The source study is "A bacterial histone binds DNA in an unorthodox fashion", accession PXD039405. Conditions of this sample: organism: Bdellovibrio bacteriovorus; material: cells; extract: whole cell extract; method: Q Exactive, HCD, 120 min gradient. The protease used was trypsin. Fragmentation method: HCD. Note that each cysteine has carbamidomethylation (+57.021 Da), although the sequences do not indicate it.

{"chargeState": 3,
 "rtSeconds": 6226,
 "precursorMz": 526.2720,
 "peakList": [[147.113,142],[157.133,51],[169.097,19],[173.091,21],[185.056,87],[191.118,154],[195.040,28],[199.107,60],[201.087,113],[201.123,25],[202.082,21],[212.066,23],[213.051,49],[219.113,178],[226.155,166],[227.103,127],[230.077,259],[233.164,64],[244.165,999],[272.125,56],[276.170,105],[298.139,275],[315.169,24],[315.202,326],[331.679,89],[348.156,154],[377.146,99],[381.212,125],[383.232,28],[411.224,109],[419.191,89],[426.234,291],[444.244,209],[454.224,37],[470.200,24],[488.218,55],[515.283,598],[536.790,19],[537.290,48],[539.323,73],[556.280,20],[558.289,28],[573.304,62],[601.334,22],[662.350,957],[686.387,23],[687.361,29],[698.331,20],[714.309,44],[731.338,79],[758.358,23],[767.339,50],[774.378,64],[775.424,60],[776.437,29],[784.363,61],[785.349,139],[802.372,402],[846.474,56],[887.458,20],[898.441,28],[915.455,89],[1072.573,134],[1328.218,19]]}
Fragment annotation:
147.113 y(1)
244.165 y(2)
315.202 y(3)
444.244 y(4)
515.283 y(5)
662.350 y(6)
331.679 y(6)++
846.474 y(8)
1072.573 y(10)
536.790 y(10)++
230.077 b(2)
377.146 b(3)
731.338 b(6)
802.372 b(7)
915.455 b(8)
226.155 y(2)-H2O
426.234 y(4)-H2O
212.066 b(2)-H2O
213.051 b(2)-NH3
488.218 b(4)-NH3
714.309 b(6)-NH3
784.363 b(7)-H2O
785.349 b(7)-NH3
202.082 a(2)
774.378 a(7)
887.458 a(8)
169.097 internal AP
173.091 internal EA-CO
191.118 internal FA-CO
199.107 internal PE-CO
201.087 internal EA
219.113 internal FA
227.103 internal PE
272.125 internal AEA
276.170 internal FK
298.139 internal PEA
348.156 internal FAE
411.224 internal PEAI
419.191 internal FAEA
558.289 internal PEAIF
Assignment: DNFKPEAIFAEAPK
Match confidence: 99%
Mods: none
Molecular formula: C73H109N17O22
Calculated mass: 1575.7933 Da
Precursor mass error: +0.5 ppm
Backbone bonds with an ion: 11 of 13
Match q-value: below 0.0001
Organism: Bdellovibrio bacteriovorus